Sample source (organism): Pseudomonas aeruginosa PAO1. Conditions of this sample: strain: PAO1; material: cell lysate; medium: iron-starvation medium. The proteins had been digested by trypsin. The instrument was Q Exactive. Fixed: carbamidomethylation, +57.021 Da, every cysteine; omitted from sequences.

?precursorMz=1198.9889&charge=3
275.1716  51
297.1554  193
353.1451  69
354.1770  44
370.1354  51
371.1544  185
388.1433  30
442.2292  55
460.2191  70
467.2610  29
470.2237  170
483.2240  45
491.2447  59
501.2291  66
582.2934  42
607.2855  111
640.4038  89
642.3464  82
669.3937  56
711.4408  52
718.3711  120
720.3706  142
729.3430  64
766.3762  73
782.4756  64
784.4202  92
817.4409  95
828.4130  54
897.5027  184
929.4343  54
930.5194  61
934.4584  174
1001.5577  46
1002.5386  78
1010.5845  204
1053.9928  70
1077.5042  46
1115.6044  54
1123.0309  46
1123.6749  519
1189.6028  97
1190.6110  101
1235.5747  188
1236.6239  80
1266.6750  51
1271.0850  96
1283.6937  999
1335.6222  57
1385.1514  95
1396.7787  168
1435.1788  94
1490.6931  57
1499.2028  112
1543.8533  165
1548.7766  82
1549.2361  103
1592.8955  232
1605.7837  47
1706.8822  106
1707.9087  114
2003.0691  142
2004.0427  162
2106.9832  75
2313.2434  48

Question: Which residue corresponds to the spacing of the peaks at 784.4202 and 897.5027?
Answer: Subtraction gives 113.0825, which matches the residue mass of leucine or isoleucine (L/I) (113.0841).

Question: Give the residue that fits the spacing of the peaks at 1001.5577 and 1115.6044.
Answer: A residue mass of 114.0429, that of asparagine (N), matches the observed gap of 114.0467.

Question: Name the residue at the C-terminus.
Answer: That is lysine (K).

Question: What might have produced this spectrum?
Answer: LIDAAGKDLLLPGTDVPAQYFLPANALVNLTDGAK [almost certain, 99%]

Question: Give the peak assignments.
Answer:
y13: 1283.6937
b11: 1123.6749
b16: 1592.8955
b10: 1010.5845
int PAQ: 297.1554
int PGTD: 371.1544
b9: 897.5027
int PGTDV: 470.2237
y14: 1396.7787
y15: 1543.8533
y19: 2003.0691
int PAQYFL: 720.3706
y7: 718.3711
int PAQYF: 607.2855
y8: 817.4409
b8: 784.4202
y13 2+: 642.3464
y24 2+: 1236.6239
int PAQY: 460.2191
y9: 930.5194
y5: 491.2447
b7: 669.3937
y11: 1115.6044
y3: 275.1716
y13-NH3: 1266.6750
y10: 1001.5577
int PANA: 354.1770
int PANAL: 467.2610
Likely co-fragmented peptide: SGDGALVEVVEAPEHPWFVACQFHPEFTSTPR/3 at m/z 1199.57, with b5 388.1433, b6 501.2291, b8 729.3430, b9 828.4130, y8 934.4584, y17 2106.9832